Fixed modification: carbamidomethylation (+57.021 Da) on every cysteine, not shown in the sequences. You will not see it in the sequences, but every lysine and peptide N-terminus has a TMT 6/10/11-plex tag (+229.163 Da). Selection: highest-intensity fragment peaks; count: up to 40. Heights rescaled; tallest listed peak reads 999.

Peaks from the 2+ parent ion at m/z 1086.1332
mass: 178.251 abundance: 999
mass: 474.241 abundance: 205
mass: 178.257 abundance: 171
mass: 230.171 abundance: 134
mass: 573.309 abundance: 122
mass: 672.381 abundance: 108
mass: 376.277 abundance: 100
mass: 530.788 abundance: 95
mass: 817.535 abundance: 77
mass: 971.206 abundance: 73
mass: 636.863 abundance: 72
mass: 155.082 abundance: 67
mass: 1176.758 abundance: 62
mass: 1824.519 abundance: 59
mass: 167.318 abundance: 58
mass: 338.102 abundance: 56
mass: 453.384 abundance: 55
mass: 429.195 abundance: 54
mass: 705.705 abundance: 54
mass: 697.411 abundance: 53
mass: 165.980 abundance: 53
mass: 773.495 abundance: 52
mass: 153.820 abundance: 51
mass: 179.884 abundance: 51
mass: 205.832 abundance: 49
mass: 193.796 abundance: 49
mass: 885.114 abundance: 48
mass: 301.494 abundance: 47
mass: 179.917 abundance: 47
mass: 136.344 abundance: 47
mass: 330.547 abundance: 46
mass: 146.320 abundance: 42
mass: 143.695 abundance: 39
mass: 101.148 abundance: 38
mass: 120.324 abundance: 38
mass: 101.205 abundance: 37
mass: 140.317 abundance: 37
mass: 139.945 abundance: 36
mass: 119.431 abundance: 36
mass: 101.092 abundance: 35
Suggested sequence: EDVVAHDFLVSAGLIK, 90%
Modified residues: only the fixed ones; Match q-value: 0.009; Protein match: Substrate-binding region of ABC-type glycine betaine transport system (Dhaf_2802, B8FXA7); Taxon: Desulfitobacterium hafniense; Order taken from the database: E1-D2, A5-D7, F8-V10, S11-I15
Fragment annotation: 230.17 -> intact tag; 376.28 -> y1; 474.24 -> b2; 573.31 -> b3; 672.38 -> b4; 817.54 -> y6; 1176.76 -> y9

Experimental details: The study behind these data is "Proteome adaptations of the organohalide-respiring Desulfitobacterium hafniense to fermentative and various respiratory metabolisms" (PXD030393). The sample is from Desulfitobacterium hafniense DCB-2. Experimental condition: strain: DCB-2; material: cells; extract: OFF-Gel peptide fraction; fraction: 02. The protease used was trypsin. The peptide ions were fragmented by HCD; the mass spectrometer was Orbitrap Fusion Lumos.